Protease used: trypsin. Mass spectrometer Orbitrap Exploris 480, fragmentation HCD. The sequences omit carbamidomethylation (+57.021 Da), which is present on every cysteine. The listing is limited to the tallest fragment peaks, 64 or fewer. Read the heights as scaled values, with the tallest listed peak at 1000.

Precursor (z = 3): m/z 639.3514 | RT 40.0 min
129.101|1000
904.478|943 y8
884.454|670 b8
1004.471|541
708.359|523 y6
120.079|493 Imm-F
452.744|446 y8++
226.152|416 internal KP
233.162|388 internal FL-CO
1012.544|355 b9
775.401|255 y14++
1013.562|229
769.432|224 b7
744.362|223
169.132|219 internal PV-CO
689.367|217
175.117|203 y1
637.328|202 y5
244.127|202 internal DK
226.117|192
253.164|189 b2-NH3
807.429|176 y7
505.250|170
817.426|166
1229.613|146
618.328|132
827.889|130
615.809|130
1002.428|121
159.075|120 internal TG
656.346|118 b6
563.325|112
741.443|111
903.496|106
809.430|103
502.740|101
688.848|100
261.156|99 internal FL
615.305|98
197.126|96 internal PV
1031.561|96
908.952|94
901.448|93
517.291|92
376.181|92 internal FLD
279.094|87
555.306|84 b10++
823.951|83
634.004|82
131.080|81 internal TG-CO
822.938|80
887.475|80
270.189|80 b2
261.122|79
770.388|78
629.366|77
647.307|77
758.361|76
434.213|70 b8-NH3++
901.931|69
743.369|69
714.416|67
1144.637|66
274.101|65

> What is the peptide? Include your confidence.
LRPMTGLDKPVASFLDR - very high

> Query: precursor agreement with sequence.
From the calculated m/z, 639.3523, an error of -1.3 ppm follows.